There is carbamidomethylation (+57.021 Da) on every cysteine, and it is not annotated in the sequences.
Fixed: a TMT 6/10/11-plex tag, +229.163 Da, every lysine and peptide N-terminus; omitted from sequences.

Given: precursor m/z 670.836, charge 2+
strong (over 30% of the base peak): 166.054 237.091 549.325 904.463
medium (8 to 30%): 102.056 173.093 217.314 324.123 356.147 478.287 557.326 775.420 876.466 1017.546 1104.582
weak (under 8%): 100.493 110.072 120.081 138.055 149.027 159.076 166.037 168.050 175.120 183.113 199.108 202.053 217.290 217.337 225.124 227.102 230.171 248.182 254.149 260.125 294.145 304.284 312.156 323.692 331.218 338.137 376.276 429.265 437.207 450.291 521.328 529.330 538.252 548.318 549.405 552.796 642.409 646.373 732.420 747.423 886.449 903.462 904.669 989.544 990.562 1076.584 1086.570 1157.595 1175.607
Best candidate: TFAPEEISAM[+15.9949]
Assignment confidence: confident, 99%
Mods: oxidation on M10
Theoretical neutral mass: 1339.6533 Da
Cleavages seen: 9 of 9
Protein match: Endoplasmic reticulum chaperone BiP (Hspa5, P06761)
Location: 139-148
Measured neutral mass: 1339.657 Da
Termini: one end was not made by the enzyme
Explained peaks: 102.06: E immonium, 120.08: F immonium, 159.08: internal SA, 166.05: y1, 173.09: y2-CH4SO, 199.11: internal PE-CO, 227.10: internal PE, 230.17: whole tag, 237.09: y2, 260.13: y3-CH4SO, 324.12: y3, 331.22: b1, 338.14: internal PEE-H2O, 356.15: internal PEE, 437.21: y4, 450.29: a2, 478.29: b2, 521.33: a3, 549.33: b3, 646.37: b4, 747.42: a5, 775.42: b5, 876.47: a6, 886.45: b6-H2O, 904.46: b6, 1017.55: b7, 1076.58: a8, 1086.57: b8-H2O, 1104.58: b8, 1157.60: b9-H2O, 1175.61: b9

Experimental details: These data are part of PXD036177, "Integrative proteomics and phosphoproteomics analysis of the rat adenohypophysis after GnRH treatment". Biological source: Rattus norvegicus. Conditions of this sample: material: adenohypophysis; multiplexed conditions: negative control and GnRH (gonadorelin) treated. Digested with trypsin. Fragmentation was carried out by HCD, with Q Exactive HF as the instrument.